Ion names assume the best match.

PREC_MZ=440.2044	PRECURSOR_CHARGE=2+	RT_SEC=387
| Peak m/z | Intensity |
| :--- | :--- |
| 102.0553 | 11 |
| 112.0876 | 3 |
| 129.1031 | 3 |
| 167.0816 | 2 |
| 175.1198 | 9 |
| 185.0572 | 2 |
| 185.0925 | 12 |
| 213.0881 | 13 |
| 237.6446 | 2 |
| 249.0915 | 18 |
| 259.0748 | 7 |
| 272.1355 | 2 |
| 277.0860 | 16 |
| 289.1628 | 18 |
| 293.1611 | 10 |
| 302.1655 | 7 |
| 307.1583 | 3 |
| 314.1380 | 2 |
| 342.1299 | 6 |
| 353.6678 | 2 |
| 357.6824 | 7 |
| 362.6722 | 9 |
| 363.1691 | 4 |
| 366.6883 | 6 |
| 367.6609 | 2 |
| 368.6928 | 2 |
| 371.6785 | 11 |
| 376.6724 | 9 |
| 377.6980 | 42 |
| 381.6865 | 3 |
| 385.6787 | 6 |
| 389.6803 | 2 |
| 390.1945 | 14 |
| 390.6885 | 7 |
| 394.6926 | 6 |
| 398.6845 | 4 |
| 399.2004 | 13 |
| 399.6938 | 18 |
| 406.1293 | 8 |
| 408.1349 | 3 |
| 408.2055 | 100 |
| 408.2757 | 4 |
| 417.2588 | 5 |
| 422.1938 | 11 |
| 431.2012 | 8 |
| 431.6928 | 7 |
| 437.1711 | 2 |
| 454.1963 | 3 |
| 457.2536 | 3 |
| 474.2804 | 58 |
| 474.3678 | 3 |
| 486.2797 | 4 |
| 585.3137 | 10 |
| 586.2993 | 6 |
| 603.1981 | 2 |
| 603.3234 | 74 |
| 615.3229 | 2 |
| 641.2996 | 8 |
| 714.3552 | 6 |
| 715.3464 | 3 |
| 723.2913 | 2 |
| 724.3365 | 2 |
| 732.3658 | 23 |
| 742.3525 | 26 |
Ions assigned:
y1: 175.1198
y2: 289.1628
y3: 417.2588
y4: 474.2804
y4++: 237.6446
y5: 603.3234
y5++: 302.1655
y6: 732.3658
y6++: 366.6883
b2: 277.0860
b3: 406.1293
y2-NH3: 272.1355
y4-NH3: 457.2536
y5-H2O: 585.3137
y5-NH3: 586.2993
y5-H2O++: 293.1611
y6-H2O: 714.3552
y6-NH3: 715.3464
y6-H2O++: 357.6824
b2-CH4SO: 213.0881
b2-H2O: 259.0748
b3-CH4SO: 342.1299
a2: 249.0915
prec-CH4SO++: 408.2055
prec-H2O++: 431.2012
prec-NH3++: 431.6928
imm(E): 102.0553
imm(R-NH3): 112.0876
Best hit: M(+15.99)EEGKNR - 99%
Modifications: oxidation on M1
Formula: C33H58N12O14S
Theoretical neutral mass: 878.3916 Da
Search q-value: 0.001
Measured neutral mass: 878.394 Da
Specificity: one end was not made by the enzyme

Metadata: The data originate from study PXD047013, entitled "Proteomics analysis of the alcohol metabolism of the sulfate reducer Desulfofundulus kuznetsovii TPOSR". Sample: Desulfofundulus sp. TPOSR. Conditions of this sample: strain: TPOSR (DSM 110707); genome: GCF_011393055.1; material: cells; time: mid-exponential phase. Protease for the digest: trypsin. Peptides were fragmented with HCD and the spectra were recorded on Orbitrap Exploris 480.